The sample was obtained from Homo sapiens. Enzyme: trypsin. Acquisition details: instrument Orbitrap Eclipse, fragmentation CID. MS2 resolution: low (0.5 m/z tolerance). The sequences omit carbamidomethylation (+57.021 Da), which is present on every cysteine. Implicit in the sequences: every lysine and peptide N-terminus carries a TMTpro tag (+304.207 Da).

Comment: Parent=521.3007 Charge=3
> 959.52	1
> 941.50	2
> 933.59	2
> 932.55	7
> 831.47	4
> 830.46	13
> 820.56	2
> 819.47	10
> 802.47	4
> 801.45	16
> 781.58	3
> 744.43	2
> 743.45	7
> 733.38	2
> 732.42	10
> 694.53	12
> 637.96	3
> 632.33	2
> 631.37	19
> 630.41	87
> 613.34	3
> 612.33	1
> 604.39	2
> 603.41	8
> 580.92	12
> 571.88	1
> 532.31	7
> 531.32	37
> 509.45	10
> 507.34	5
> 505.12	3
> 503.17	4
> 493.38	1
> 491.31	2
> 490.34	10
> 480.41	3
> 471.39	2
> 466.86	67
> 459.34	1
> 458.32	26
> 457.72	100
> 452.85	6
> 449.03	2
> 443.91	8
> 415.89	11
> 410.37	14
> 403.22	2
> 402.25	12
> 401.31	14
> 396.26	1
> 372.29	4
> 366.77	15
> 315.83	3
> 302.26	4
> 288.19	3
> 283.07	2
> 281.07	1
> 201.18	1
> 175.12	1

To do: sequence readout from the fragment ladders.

For precursor m/z 521.3007 and charge 3+: neutral mass 1560.880 Da.

y ladder (C-terminus first), start = water + proton (19.018):
y2 288.19: +269.17 = a gap that may be L/I + R (this step gives no order)
y3 402.25: +114.06 = N
y4 531.32: +129.07 = E
y5 630.41: +99.09 = V
y6 743.45: +113.04 = L/I
y7 830.46: +87.01 = S
y8 959.52: +129.06 = E
MH+ - last y ion: 602.37 = an open gap

Series: b; read from: N-terminus; start: a proton (1.007):
b2 490.34: +489.33 = a gap that may be A + N, or G + Q, after taking off the terminal +304.21 (this step gives no order)
b3 603.41: +113.07 = L/I
b4 732.42: +129.01 = E
b5 819.47: +87.05 = S
b6 932.55: +113.08 = L/I

Result: [489.33]LESLVEN[269.17], incomplete where a mass is shown. I and L are not distinguished.

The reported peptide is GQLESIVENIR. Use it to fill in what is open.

Gap 489.33 -> (tmtpro)-GQ (489.287)
Gap 269.17 -> IR (269.185)
Whole peptide: calculated 1560.880 Da, measured 1560.880.

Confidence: almost certain, 99%
Annotated peaks: y2 (288.19); y3 (402.25); y4 (531.32); y5 (630.41); y5++ (315.83); y6 (743.45); y6++ (372.29); y7 (830.46); y7++ (415.89); y8 (959.52); y8++ (480.41); b2 (490.34); b3 (603.41); b3++ (302.26); b4 (732.42); b4++ (366.77); b5 (819.47); b5++ (410.37); b6 (932.55); b6++ (466.86); b8++ (580.92); b9++ (637.96); b10++ (694.53); y5-NH3 (613.34); b5-H2O (801.45); b5-H2O++ (401.31); b6-H2O++ (457.72); b7-H2O++ (507.34); y3 isotope (403.22); b2 isotope (491.31); y4 isotope (532.31); b3 isotope (604.39); y5 isotope (631.37); b4 isotope (733.38); y6 isotope (744.43); b5 isotope (820.56); y7 isotope (831.47); b6 isotope (933.59)